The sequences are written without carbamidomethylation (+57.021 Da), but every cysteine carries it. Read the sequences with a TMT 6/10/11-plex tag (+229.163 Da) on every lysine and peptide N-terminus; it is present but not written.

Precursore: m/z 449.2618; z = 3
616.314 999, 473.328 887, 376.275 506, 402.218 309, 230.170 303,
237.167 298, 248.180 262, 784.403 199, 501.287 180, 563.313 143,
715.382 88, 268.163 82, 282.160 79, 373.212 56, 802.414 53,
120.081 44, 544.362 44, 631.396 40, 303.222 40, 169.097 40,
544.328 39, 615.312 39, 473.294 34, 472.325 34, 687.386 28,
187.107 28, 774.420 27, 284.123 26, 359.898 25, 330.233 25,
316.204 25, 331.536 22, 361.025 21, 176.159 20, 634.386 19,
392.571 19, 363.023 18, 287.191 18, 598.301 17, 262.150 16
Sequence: GDVDVSAPK (99%)
Elemental formula: C53[13C]8H102N12[15N]2O19
Explained intensity: 80%
Bonds covered: 8 of 8
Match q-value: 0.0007
Taxon: Homo sapiens
Neutral mass: 1344.764 Da
Residues the ladder does not order: none
Marked peaks: [(169.097, "internal AP"), (187.107, "internal VS"), (230.170, "intact tag"), (237.167, "y2++"), (287.191, "b1+"), (316.204, "y4++"), (376.275, "y1+"), (402.218, "b2+"), (473.294, "a3+"), (473.328, "y2+"), (501.287, "b3+"), (544.362, "y3+"), (598.301, "b4-H2O+"), (616.314, "b4+"), (631.396, "y4+"), (687.386, "a5+"), (715.382, "b5+"), (774.420, "a6+"), (784.403, "b6-H2O+"), (802.414, "b6+")]

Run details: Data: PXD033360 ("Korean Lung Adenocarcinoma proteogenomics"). Derived from Homo sapiens. Sample details: material: lung tissue; clinical group: never-smoker lung adenocarcinoma without EGFR or ALK alteration; extract: tryptic peptides, high-pH reversed-phase fraction, global proteome; fraction: 4. Protease: trypsin. Fragmentation was carried out by HCD, with Q Exactive as the instrument.